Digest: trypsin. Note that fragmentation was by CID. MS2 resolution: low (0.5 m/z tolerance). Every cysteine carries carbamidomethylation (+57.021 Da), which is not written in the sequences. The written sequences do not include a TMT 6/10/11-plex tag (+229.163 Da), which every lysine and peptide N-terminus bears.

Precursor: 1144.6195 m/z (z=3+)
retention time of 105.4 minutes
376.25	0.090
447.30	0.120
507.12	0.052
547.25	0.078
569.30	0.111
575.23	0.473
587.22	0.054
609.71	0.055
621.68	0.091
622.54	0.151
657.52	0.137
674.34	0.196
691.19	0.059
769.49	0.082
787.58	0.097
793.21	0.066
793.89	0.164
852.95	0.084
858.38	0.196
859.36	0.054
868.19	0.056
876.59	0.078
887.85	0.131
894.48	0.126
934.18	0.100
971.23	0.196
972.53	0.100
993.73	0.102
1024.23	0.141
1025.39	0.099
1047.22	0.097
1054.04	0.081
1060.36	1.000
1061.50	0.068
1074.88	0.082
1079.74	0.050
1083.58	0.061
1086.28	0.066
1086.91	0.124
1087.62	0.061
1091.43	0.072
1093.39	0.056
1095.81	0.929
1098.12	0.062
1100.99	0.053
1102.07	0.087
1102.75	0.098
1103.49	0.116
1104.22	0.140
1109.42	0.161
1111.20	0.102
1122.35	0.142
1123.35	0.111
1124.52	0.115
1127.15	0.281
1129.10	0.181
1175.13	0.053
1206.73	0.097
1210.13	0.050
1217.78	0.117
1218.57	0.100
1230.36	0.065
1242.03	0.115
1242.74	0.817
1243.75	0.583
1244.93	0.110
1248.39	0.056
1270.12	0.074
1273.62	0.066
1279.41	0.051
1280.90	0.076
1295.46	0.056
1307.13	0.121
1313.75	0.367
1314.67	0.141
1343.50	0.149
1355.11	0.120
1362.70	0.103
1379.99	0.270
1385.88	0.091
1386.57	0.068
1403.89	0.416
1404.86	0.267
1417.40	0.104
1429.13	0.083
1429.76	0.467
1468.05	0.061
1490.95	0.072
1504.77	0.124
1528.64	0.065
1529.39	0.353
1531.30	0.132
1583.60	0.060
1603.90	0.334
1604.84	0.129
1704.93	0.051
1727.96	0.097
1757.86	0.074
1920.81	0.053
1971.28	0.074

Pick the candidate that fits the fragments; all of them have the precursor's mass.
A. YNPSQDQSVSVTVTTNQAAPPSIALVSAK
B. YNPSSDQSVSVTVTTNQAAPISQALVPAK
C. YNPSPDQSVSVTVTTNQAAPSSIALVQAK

C, i.e. YNPSPDQSVSVTVTTNQAAPSSIALVQAK. Totals of matched b and y ions: 7 for A, 5 for B and 19 for C.

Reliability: 0.99
Matched peaks: 376.25 is y1, 447.30 is y2, 507.12 is b2, 575.23 is y3, 587.22 is b3-NH3, 674.34 is y4, 691.19 is b4, 769.49 is y5-H2O, 787.58 is y5, 852.95 is b14 2+, 858.38 is y6, 859.36 is y6 isotope, 894.48 is b15-H2O 2+, 1060.36 is b18 2+, 1095.81 is b19 2+, 1242.74 is y10, 1243.75 is y10 isotope, 1313.75 is y11, 1314.67 is y11 isotope, 1379.99 is b25 2+, 1386.57 is b11-NH3, 1403.89 is b11, 1404.86 is b11 isotope, 1429.13 is b26 2+, 1504.77 is b12, 1528.64 is b28 2+, 1603.90 is b13, 1604.84 is b13 isotope, 1704.93 is b14, 1727.96 is y15